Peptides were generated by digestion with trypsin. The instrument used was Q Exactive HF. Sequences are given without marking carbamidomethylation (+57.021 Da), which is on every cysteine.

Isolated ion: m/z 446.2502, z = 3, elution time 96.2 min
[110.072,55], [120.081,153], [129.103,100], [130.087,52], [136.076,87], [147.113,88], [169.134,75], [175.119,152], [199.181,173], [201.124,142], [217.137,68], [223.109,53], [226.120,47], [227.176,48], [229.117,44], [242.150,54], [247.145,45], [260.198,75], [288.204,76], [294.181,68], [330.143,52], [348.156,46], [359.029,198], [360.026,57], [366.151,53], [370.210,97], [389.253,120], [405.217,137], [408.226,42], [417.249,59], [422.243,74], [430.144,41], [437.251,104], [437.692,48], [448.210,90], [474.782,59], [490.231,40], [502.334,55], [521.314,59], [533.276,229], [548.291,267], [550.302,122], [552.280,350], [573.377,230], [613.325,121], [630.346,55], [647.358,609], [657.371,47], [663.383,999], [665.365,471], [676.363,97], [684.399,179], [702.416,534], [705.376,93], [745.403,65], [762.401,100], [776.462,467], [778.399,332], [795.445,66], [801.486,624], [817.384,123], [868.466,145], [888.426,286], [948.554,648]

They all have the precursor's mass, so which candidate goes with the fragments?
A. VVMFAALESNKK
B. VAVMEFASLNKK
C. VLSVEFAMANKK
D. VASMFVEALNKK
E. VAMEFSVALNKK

Candidate D: VASMFVEALNKK.

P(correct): 99%
Fragment ions: 120.081 -> Imm-F, 129.103 -> y1-H2O, 130.087 -> y1-NH3, 147.113 -> y1, 366.151 -> internal SMF, 389.253 -> y3, 474.782 -> y8(2+), 502.334 -> y4, 573.377 -> y5, 684.399 -> y6-H2O, 702.416 -> y6, 801.486 -> y7, 948.554 -> y8